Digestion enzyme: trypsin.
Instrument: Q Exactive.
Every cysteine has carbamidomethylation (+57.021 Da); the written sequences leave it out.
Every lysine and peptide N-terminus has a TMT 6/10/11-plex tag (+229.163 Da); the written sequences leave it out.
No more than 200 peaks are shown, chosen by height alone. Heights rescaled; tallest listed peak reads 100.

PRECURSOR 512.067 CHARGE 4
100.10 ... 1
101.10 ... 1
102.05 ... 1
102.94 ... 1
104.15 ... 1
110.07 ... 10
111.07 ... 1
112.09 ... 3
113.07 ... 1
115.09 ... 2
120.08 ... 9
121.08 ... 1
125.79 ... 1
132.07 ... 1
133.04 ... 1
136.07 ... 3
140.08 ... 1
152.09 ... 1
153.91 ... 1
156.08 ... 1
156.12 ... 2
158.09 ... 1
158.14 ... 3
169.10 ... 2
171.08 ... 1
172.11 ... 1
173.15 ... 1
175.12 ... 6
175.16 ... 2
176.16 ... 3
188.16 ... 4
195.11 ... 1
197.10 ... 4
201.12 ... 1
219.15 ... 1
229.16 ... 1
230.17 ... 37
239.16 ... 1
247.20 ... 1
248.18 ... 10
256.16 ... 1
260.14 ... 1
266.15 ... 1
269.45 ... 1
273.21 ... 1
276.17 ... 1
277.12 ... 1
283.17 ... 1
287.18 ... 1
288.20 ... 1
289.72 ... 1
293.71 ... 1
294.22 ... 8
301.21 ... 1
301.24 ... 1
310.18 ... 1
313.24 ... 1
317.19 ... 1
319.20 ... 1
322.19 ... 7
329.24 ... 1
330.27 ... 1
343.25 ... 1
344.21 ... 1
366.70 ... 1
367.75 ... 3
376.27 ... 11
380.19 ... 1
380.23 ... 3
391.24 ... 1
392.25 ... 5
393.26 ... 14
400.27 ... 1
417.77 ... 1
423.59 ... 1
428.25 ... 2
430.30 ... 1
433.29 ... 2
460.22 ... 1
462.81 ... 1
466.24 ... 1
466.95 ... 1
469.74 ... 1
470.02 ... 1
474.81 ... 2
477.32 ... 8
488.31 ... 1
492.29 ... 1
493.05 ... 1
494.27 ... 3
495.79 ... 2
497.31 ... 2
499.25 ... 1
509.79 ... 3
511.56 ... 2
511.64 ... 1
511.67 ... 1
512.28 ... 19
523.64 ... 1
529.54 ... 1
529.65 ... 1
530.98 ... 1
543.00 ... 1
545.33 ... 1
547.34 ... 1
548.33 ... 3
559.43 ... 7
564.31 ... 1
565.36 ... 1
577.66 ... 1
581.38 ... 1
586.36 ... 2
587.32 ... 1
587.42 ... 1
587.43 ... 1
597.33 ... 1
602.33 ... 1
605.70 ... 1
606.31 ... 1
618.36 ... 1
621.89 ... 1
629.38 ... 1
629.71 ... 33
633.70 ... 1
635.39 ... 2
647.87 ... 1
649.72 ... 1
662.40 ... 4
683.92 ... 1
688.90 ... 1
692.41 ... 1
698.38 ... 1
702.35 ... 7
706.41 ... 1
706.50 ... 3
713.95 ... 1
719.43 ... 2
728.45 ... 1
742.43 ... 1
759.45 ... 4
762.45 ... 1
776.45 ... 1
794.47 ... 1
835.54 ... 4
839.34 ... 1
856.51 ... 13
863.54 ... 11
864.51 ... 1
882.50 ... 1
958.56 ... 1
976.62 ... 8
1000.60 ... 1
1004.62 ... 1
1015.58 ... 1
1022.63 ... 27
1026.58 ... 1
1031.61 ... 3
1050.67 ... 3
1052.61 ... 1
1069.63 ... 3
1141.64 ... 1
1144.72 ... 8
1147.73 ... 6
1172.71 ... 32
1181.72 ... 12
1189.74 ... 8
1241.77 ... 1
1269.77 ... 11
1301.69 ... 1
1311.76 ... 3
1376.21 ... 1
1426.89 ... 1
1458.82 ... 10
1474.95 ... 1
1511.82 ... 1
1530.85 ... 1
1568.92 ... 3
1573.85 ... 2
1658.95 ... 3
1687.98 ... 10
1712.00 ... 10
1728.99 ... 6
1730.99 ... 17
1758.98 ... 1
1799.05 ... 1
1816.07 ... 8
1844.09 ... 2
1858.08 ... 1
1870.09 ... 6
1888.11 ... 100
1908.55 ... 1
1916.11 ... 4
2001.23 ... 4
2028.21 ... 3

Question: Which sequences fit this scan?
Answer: KFELGRPPANTK
Probability correct: 0.99

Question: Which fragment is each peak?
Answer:
ion	m/z
y1	376.27
y2	477.32
y2++	239.16
y4	662.40
y5	759.45
y5++	380.23
y6	856.51
y8	1069.63
y10	1311.76
y11	1458.82
b1	587.43
b1++	294.22
b2++	367.75
b3	863.54
b4	976.62
b6	1189.74
b10	1568.92
b10+++	523.64
y3-H2O++	287.18
y5-NH3	742.43
y8-NH3	1052.61
b6-NH3	1172.71
b7-NH3	1269.77
b7-NH3++	635.39
b8-NH3++	683.92
b9-NH3++	719.43
b10-NH3++	776.45
a1	559.43
a2	706.50
a3	835.54
internal PPA	266.15
internal PPAN	380.19
imm. E	102.05
imm. R-NH3	112.09
imm. F	120.08
cleaved tag	230.17
imm. F M+1	121.08